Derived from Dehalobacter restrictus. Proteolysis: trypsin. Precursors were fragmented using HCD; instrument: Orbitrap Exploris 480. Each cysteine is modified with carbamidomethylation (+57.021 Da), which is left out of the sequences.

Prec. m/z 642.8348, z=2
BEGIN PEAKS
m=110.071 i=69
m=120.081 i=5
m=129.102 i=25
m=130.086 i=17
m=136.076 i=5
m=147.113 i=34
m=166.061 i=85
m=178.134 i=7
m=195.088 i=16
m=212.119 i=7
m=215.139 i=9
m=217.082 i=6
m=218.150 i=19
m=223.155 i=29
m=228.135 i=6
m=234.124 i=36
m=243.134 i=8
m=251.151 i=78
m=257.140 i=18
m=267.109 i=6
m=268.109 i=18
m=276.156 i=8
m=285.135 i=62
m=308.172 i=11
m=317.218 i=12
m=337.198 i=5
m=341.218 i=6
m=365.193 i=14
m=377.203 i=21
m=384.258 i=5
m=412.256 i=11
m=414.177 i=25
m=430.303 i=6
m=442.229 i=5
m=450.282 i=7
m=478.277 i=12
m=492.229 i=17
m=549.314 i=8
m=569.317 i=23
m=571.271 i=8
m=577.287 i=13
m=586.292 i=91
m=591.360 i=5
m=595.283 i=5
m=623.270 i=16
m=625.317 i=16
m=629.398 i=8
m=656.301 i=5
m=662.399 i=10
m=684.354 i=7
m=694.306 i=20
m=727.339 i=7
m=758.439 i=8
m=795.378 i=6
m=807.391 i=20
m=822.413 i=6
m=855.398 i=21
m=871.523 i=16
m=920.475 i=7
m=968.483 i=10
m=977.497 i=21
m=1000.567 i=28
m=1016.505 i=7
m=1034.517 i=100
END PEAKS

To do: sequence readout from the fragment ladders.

The precursor sits at m/z 642.8348 with charge 2+, so the neutral mass is 1283.655 Da.

y ladder, starting at 19.018 for water plus a proton, read from the C-terminus:
y1 147.113: +128.095 = K
y2 276.156: +129.043 = E
y3 377.203: +101.047 = T
y4 492.229: +115.026 = D
y5 623.270: +131.041 = M
y6 694.306: +71.036 = A
y7 807.391: +113.085 = L/I
y8 920.475: +113.084 = L/I
y9 977.497: +57.022 = G
y10 1034.517: +57.020 = G
From the last y ion to the whole peptide (MH+): 250.15 = perhaps H + L/I (order unknown)

b series, N-terminal end first, starting from the mass of a proton (1.007):
b2 251.151: +250.144 = perhaps H + L/I (order unknown)
b3 308.172: +57.021 = G
b4 365.193: +57.021 = G
b5 478.277: +113.084 = L/I
b6 591.360: +113.083 = L/I
b7 662.399: +71.039 = A

That gives <250.144>GGLLAMDTEK; these steps do not settle the rest. Mass does not tell L from I, so L stands for either.

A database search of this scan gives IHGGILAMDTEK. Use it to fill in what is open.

250.144 = IH (calculated 250.143)
The peptide's calculated mass is 1283.654 Da.

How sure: confident, 99%
Peak identities: 147.113 y1+ | 276.156 y2+ | 377.203 y3+ | 492.229 y4+ | 623.270 y5+ | 694.306 y6+ | 807.391 y7+ | 920.475 y8+ | 977.497 y9+ | 1034.517 y10+ | 586.292 y11++ | 251.151 b2+ | 308.172 b3+ | 365.193 b4+ | 478.277 b5+ | 591.360 b6+ | 662.399 b7+ | 129.102 y1-H2O+ | 130.086 y1-NH3+ | 1016.505 y10-H2O+ | 577.287 y11-H2O++ | 223.155 a2+ | 337.198 a4+ | 450.282 a5+ | 195.088 internal HG | 217.082 internal DT | 228.135 internal GGI | 341.218 internal GGIL | 110.071 imm. H